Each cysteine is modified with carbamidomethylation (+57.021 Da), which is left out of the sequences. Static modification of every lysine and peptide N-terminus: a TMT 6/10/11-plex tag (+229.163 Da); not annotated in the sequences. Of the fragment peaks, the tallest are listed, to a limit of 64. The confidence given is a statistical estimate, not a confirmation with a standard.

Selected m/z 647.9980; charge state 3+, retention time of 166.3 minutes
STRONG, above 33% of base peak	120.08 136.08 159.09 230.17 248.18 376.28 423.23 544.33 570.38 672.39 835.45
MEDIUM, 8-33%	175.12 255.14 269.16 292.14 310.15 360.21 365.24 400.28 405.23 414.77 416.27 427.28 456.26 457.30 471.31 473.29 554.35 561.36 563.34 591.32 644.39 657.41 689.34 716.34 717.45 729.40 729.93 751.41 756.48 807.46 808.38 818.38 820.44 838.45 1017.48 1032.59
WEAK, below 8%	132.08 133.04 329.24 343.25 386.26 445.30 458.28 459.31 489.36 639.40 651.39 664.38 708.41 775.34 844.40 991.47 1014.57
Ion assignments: {"y1 +R": 175.12, "y4 +PSP": 456.26, "y6 +ME": 716.34, "y7 +Q": 844.40, "y8 +F": 991.47, "b2 +SV": 416.27, "b3 +F": 563.34, "b4 +T": 664.38, "b5 +S": 751.41, "b6 +S": 838.45, "y2-NH3": 255.14, "b6-H2O": 820.44, "F immonium": 120.08, "tag ion": 230.17}
Possible identities:
- SVFTSSLFQMEPSPR (high)
Elemental formula: C84[13C]4H137N20[15N]O26S
Monoisotopic mass: 1940.9869 Da
Precursor error: -7.6 ppm
Backbone bonds with an ion: 10 of 14
Protein: Rho GTPase-activating protein 31 (ARHGAP31, Q2M1Z3)

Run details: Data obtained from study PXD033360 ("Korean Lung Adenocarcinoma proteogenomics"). This one is from Homo sapiens. Proteogenomic study of lung adenocarcinoma in never-smokers lacking EGFR and ALK alterations, integrating genome, transcriptome and TMT-based proteome and phosphoproteome of tumors and adjacent normal tissue. Tumors were classified into proliferation, immune, angiogenesis and metabolism subgroups with distinct outcomes. Each run is one high-pH fraction of a TMT 10-plex set mixing several patients' samples. Experimental condition: material: lung tissue; clinical group: never-smoker lung adenocarcinoma without EGFR or ALK alteration; extract: tryptic peptides, high-pH reversed-phase fraction, global proteome; fraction: 21. Proteolysis was carried out with trypsin. How were the spectra acquired? On Q Exactive, using HCD.